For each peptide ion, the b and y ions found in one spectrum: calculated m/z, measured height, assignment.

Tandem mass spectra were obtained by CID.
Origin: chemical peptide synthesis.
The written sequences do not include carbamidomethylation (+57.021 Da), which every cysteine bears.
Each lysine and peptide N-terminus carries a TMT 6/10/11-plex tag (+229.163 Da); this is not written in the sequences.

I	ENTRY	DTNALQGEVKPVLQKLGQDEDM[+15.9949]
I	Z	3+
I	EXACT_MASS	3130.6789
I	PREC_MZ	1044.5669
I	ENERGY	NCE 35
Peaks
345.197 / 61 (b1)
560.288 / 61 (b3)
631.325 / 91 (b4)
744.409 / 273 (b5)
757.933 / 999 (b10(2+))
806.459 / 61 (b11(2+))
809.421 / 30 (y12(2+))
823.314 / 30 (y7)
855.993 / 151 (b12(2+))
872.468 / 182 (b6)
912.535 / 182 (b13(2+))
929.489 / 61 (b7)
976.565 / 91 (b14(2+))
988.050 / 91 (y13(2+))
1058.532 / 151 (b8)
1130.617 / 61 (y16(2+))
1155.193 / 121 (b15(2+))
1157.600 / 121 (b9)
1180.572 / 30 (y8)
1194.646 / 30 (y17(2+))
1211.735 / 91 (b16(2+))
1251.188 / 61 (y18(2+))
1286.706 / 30 (y19(2+))
1361.789 / 61 (b19(2+))
1394.252 / 91 (y21(2+))
1421.714 / 30 (y10)
1514.858 / 61 (b10)
1617.836 / 151 (y12)

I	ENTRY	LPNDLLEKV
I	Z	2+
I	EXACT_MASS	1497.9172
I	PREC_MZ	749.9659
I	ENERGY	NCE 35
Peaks
343.254 / 456 (b1)
440.307 / 25 (b2)
473.295 / 25 (y6(2+))
475.344 / 111 (y2)
554.350 / 99 (b3)
578.842 / 469 (y8(2+))
604.387 / 62 (y3)
669.377 / 296 (b4)
691.426 / 654 (b8(2+))
717.471 / 284 (y4)
782.461 / 37 (b5)
830.555 / 259 (y5)
895.545 / 25 (b6)
945.582 / 481 (y6)
1024.588 / 62 (b7)
1059.625 / 25 (y7)
1156.677 / 999 (y8)

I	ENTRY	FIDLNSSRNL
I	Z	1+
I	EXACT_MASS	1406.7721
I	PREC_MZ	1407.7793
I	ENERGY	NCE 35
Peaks
489.278 / 10 (y4)
490.323 / 30 (b2)
576.310 / 30 (y5)
605.350 / 160 (b3)
690.353 / 130 (y6)
718.434 / 50 (b4)
803.437 / 999 (y7)
832.477 / 90 (b5)
918.464 / 50 (y8)
919.509 / 60 (b6)
1006.541 / 30 (b7)
1031.548 / 20 (y9)
1162.642 / 160 (b8)
1276.685 / 150 (b9)

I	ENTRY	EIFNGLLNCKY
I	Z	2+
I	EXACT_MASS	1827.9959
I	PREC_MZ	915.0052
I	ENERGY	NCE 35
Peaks
359.213 / 342 (b1)
472.297 / 368 (b2)
539.339 / 158 (y2)
619.365 / 263 (b3)
699.370 / 263 (y3)
733.408 / 526 (b4)
790.430 / 263 (b5)
813.413 / 500 (y4)
824.468 / 999 (b10(2+))
903.514 / 210 (b6)
926.497 / 368 (y5)
1016.598 / 315 (b7)
1039.581 / 131 (y6)
1096.602 / 473 (y7)
1130.641 / 158 (b8)
1210.645 / 421 (y8)
1290.671 / 79 (b9)
1357.714 / 473 (y9)
1470.798 / 263 (y10)

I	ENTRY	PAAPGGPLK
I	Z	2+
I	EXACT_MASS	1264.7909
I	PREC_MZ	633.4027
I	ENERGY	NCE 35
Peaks
376.276 / 110 (y1)
398.260 / 350 (b2)
399.258 / 80 (y6(2+))
469.297 / 609 (b3)
470.295 / 120 (y8(2+))
566.350 / 10 (b4)
586.413 / 70 (y3)
623.371 / 30 (b5)
643.434 / 80 (y4)
680.393 / 50 (b6)
700.456 / 70 (y5)
797.508 / 999 (y6)
868.545 / 130 (y7)
890.530 / 60 (b8)
939.582 / 40 (y8)